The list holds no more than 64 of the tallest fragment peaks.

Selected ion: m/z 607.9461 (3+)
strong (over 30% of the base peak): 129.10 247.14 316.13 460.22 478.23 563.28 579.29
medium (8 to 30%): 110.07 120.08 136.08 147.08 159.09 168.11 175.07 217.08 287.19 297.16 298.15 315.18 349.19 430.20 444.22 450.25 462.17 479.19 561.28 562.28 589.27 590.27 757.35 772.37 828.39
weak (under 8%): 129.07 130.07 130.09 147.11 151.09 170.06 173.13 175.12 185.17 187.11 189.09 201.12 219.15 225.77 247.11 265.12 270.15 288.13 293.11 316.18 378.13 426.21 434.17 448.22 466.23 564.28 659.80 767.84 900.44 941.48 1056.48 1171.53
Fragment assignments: y1 +K = 147.11; y4 +GFD = 466.23; y5 +P = 563.28; y7 +GH = 757.35; y8 +A = 828.39; y9 +L = 941.48; y10 +D = 1056.48; y11 +D = 1171.53; y12^2+ +F = 659.80; y14^2+ +SE = 767.84; b2 +SS = 175.07; y1-H2O = 129.10; y1-NH3 = 130.09; y4-H2O = 448.22; a2 = 147.08; imm(H) = 110.07; imm(F) = 120.08
Rank 1: SSLSEFDDLAGHPGFDK, probability 99%
Chemical formula: C80H116N20O29
Calculated mass: 1820.8217 Da
Matched intensity: 20%
Bond coverage: 11 of 16
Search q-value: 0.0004
Observed mass: 1820.816 Da
Residues whose order the peaks leave open: S4-E5, G11-H12, G14-D16

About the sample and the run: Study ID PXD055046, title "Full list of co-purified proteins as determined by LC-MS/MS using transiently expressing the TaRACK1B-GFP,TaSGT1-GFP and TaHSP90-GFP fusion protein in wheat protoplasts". In terms of species, the sample is from Triticum aestivum. Protoplasts harvested 16 h after transfection, lysed, immunoprecipitated on beads, glycine elution; SDS lysis, overnight trypsin digestion, C18 desalting; nanoLC (Easy nLC) Q Exactive LC-MS/MS, data-dependent acquisition. Enzyme used for proteolysis: trypsin. Fragmentation was carried out by HCD.